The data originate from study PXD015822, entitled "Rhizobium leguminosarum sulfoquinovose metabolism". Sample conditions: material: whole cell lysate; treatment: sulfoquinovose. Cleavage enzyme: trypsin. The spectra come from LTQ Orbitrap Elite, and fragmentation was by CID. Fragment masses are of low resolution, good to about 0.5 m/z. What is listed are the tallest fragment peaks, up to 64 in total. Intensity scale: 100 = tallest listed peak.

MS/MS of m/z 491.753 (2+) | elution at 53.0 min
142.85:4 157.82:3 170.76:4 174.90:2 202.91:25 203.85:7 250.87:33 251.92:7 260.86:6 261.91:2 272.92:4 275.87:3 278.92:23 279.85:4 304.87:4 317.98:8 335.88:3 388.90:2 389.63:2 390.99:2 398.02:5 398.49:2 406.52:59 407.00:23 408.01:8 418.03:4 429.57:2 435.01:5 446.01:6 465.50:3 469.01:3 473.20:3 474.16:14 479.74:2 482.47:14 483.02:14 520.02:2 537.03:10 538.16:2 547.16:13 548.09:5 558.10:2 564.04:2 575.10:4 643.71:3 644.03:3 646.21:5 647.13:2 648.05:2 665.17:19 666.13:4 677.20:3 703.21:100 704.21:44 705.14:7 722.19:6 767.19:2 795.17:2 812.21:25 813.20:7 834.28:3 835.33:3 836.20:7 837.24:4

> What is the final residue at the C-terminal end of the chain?
Lysine, symbol K.

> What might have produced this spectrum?
GLFQEFNK (0.99)

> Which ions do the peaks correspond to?
142.85 is a2, 317.98 is b3, 390.99 is y3-NH3, 406.52 is y6++, 408.01 is y3, 418.03 is a4, 446.01 is b4, 482.47 is precursor-H2O++, 520.02 is y4-NH3, 537.03 is y4, 538.16 is y4 M+1, 547.16 is a5, 558.10 is b5-NH3, 575.10 is b5, 665.17 is y5, 666.13 is y5 M+1, 722.19 is b6, 795.17 is y6-NH3, 812.21 is y6, 813.20 is y6 M+1, 836.20 is b7, 837.24 is b7 M+1

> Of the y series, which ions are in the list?
y3, y4, y5 and y6.